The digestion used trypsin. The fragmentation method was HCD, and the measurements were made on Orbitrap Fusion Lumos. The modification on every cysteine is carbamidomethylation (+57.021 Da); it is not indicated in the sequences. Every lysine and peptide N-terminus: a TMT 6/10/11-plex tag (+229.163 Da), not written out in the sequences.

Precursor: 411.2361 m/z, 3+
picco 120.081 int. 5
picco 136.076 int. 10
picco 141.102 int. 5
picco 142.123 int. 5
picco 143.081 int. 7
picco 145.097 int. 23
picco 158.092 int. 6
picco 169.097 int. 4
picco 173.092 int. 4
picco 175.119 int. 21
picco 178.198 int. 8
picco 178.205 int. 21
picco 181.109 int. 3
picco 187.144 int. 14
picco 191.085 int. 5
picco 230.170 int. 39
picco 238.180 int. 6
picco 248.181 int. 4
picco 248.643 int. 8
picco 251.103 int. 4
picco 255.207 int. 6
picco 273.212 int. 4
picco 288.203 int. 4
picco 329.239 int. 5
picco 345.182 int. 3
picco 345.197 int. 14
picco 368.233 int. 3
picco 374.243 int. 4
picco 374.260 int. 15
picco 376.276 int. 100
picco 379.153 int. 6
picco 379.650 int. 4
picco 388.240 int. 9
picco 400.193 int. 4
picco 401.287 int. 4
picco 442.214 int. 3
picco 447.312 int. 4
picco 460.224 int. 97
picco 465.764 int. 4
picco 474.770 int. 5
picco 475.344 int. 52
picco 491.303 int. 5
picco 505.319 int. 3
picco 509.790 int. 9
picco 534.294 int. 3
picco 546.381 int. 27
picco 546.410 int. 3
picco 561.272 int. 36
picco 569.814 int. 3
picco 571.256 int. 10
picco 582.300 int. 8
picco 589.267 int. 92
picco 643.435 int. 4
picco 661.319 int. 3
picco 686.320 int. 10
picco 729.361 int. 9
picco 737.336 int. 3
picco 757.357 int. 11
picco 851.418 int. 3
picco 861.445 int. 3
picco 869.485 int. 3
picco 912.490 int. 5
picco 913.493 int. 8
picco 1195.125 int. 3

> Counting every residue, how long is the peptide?
It has 7 residues.

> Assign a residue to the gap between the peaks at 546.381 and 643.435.
The spacing comes out at 97.054. That corresponds to proline (P), residue mass 97.053.

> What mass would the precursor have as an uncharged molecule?
1230.686 Da. Working: subtract the proton mass 1.00728 from the m/z, then multiply by 3.

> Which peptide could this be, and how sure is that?
DDEPAVK (confidence 0.99)

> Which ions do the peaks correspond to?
{"y1": 376.276, "b2": 460.224, "b3": 589.267, "y2": 475.344, "cleaved tag": 230.170, "a3": 561.272, "y3": 546.381, "b1": 345.197, "b5": 757.357, "b3-H2O": 571.256, "b4": 686.320, "a5": 729.361, "internal-PA-CO": 141.102, "internal-PA": 169.097, "y4": 643.435, "b2-H2O": 442.214, "y6-H2O": 869.485}

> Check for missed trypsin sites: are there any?
Zero.